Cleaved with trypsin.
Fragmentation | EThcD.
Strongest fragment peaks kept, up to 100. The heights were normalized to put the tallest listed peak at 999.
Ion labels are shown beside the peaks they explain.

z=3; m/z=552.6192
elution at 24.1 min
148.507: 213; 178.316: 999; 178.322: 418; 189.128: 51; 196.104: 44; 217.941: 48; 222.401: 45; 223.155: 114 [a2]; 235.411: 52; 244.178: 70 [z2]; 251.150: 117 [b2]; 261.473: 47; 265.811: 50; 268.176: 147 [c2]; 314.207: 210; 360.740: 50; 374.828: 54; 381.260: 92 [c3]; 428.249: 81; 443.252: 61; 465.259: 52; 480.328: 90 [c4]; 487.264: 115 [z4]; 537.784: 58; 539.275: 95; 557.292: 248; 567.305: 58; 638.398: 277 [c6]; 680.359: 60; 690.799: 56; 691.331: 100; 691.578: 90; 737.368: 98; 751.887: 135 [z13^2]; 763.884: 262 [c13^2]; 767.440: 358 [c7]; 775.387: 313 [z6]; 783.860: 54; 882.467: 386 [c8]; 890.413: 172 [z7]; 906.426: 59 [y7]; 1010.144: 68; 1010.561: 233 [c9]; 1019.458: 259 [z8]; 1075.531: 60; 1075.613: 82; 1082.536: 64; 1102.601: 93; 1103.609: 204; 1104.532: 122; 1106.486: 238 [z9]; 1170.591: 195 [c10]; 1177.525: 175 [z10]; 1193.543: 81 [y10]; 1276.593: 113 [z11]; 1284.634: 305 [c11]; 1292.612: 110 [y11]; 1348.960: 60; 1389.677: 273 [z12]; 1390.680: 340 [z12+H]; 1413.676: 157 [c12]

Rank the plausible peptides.
HILVASEDKC(+57.02)NELK (prob. 0.99)

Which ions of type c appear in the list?
c2, c3, c4, c6, c7, c8, c9, c10, c11, c12 and c13.